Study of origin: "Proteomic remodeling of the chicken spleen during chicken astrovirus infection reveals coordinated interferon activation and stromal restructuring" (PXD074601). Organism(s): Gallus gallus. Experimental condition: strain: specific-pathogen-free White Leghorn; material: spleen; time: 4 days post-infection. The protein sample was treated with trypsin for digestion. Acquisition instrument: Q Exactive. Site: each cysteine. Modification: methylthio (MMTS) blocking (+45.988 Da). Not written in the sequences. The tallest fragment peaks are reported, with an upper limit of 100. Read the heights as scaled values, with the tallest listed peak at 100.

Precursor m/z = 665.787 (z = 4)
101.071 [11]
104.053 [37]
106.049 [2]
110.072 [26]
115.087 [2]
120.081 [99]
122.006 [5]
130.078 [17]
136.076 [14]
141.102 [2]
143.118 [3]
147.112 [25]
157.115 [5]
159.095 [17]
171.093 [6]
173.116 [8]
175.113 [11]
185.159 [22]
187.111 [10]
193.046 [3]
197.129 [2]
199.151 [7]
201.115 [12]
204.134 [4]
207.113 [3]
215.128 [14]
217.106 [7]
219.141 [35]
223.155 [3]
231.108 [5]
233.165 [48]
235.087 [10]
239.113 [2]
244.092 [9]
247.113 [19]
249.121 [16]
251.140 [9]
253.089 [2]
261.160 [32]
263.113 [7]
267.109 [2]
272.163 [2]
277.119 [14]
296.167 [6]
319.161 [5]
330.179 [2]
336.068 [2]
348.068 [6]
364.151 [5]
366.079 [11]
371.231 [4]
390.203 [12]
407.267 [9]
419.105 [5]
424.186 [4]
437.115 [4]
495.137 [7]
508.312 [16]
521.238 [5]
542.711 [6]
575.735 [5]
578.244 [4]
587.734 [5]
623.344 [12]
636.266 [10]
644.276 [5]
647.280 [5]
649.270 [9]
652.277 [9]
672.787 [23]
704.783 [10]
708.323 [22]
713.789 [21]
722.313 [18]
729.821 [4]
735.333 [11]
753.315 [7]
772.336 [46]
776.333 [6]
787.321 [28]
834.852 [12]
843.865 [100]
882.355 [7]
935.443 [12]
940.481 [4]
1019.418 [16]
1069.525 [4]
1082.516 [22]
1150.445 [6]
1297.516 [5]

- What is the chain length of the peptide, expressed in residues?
  Its length is 22 residues.

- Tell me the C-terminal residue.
  K = lysine.

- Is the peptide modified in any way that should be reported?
  None.

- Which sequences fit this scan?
  1. LFEFMHETHDGVQDMACDTFIK | confident

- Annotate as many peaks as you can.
  imm. Q: 101.071
imm. M: 104.053
imm. H: 110.072
imm. F: 120.081
y(1): 147.112
y(3)++: 204.134
a(2): 233.165
int TH: 239.113
int QD: 244.092
b(2): 261.160
int HE: 267.109
int FE: 277.119
int ACD: 336.068
int CDT-H2O: 348.068
int DTF: 364.151
int CDT: 366.079
b(3): 390.203
y(3): 407.267
int FEF: 424.186
int ACDT: 437.115
y(4): 508.312
y(5): 623.344
b(10)++: 644.276
b(11)++: 672.787
b(12)++: 722.313
y(6): 772.336
b(14)-H2O++: 834.852
b(14)++: 843.865
b(17)++: 1019.418

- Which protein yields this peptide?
  Exportin-1 (XPO1, A0A1D5P8H7), residues 569 to 590.

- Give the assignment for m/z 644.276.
  The peak at m/z 644.276 is assigned to b(10)++, which represents the first 10 residues (LFEFMHETHD), charge 2+.

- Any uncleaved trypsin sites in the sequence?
  No, none.